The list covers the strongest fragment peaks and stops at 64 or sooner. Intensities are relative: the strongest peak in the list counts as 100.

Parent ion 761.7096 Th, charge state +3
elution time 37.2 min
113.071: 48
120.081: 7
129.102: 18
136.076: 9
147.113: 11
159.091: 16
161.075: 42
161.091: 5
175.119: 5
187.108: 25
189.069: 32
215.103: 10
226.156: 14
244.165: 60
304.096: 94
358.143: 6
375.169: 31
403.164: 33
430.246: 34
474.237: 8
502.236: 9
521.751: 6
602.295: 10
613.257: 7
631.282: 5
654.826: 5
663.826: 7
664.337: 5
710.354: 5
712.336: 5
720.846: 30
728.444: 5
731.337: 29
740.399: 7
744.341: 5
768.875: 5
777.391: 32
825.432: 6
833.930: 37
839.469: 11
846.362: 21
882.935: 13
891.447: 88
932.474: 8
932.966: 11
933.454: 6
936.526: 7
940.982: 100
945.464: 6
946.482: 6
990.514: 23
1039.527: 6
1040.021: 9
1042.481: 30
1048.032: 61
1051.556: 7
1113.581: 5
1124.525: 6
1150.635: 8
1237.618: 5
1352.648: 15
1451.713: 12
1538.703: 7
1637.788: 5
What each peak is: 147.113 [y1 +K], 244.165 [y2 +P], 430.246 [y3 +W], 602.295 [y5 +GD], 731.337 [y6 +E], 846.362 [y7 +D], 1042.481 [y9 +PV], 521.751 [y9++], 663.826 [y11++ +RQ], 720.846 [y12++ +N], 777.391 [y13++ +I], 833.930 [y14++ +L], 891.447 [y15++ +D], 940.982 [y16++ +V], 990.514 [y17++ +V], 1048.032 [y18++ +D], 189.069 [b2 +GM], 304.096 [b3 +D], 403.164 [b4 +V], 502.236 [b5 +V], 1113.581 [b10], 129.102 [y1-H2O], 226.156 [y2-H2O], 654.826 [y11-H2O++], 768.875 [y13-NH3++], 882.935 [y15-NH3++], 932.474 [y16-NH3++], 1039.527 [y18-NH3++], 712.336 [b7-H2O], 161.075 [a2], 375.169 [a4], 474.237 [a5], 187.108 [internal-DV-CO], 215.103 [internal-DV], 159.091 [immonium W], 1040.021 [y18-NH3++ isotope]
Assignment: GMDVVDLINRQPVDEGDWPK
Chance of being right: 99%
Modifications: none; Molecular formula: C99H155N27O33S; Calculated monoisotopic mass: 2282.1001 Da; Precursor error: +3.0 ppm; Explained intensity: 80%; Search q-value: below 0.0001; Protein match: Peptidyl-prolyl cis-trans isomerase (Celly_0204, F0RGL4); Protein positions: 205-224; Taxon: Cellulophaga lytica; Measured neutral mass: 2282.107 Da; Residues the ladder does not order: G1-M2, P12-V13, G16-D17

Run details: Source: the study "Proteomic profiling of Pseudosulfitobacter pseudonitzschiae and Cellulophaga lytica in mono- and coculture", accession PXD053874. Species listed for the study: Cellulophaga lytica and Pseudosulfitobacter pseudonitzschiae. The sample: material: cells from agar colonies; medium: RMAR agar (1.2% agar). The proteins had been digested by trypsin. Recorded with HCD fragmentation (instrument: Orbitrap Exploris 480).